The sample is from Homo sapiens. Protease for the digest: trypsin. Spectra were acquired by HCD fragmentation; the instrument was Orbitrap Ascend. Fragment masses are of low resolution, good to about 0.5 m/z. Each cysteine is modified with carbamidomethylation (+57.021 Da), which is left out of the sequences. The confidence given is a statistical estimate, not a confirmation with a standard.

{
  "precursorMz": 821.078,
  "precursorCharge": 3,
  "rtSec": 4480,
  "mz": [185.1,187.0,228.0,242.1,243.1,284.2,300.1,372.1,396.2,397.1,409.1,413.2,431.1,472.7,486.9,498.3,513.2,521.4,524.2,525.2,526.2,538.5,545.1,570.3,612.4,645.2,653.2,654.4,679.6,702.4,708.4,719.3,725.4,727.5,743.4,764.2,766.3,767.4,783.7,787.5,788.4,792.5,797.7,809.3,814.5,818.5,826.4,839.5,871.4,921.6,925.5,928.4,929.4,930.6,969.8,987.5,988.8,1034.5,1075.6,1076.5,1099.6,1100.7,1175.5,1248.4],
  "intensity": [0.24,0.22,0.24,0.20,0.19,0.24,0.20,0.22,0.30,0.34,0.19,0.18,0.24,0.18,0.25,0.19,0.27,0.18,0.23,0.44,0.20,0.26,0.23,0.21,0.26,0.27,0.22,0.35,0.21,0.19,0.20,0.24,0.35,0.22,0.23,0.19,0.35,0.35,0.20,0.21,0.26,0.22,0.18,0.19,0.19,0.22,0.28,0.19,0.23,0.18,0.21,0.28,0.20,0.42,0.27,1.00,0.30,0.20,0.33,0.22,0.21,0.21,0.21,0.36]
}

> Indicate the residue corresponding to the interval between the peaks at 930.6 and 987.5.
The two peaks differ by 56.9; this matches glycine (G), residue mass 57.0.

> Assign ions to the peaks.
396.2  y3
525.2  y4
526.2  y4 iso1
654.4  y5
719.3  b7
766.3  b15(2+)
767.4  y6
818.5  b8
871.4  b9-H2O
930.6  y7
987.5  y8
1100.7  y9
1248.4  b12

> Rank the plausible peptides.
VGQTAFDVADEDILGYLEELQK[Label:13C(6)15N(2)]
Chance of being right: 0.99

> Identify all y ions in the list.
y3, y4, y5, y6, y7, y8 and y9.